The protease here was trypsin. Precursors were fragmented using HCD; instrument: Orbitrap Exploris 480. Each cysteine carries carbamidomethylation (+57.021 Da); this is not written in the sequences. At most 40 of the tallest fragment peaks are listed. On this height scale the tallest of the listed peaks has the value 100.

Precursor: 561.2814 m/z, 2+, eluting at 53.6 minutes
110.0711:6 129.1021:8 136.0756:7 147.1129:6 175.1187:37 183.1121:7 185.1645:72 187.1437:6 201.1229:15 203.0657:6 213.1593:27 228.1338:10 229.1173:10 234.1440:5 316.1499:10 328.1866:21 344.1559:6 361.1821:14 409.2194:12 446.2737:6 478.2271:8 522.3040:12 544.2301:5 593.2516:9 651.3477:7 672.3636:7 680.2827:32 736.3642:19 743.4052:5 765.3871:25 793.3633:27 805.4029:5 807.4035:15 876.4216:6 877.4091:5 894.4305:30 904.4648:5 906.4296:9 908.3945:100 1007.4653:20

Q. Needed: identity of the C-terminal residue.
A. Arginine, i.e. R.

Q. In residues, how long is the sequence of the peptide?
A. Its length is 10 residues.

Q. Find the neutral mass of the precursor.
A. 1120.548 Da; that is (m/z − 1.00728) times 2.

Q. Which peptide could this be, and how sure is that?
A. GAVENEIAYR (0.99)

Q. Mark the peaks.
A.
immonium Y: 136.0756
y1: 175.1187
b3: 228.1338
y3: 409.2194
y4: 522.3040
y5: 651.3477
y6: 765.3871
y7-H2O: 876.4216
y7-NH3: 877.4091
y7: 894.4305

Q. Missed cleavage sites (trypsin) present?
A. No site was missed.

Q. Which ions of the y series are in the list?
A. y1, y3, y4, y5, y6 and y7.

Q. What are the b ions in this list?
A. b3.

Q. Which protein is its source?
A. Aconitate hydratase (acnA, Q1MAL8, Rhizobium johnstonii), residues 76 to 85; the same sequence is also encoded elsewhere (other genes: 9).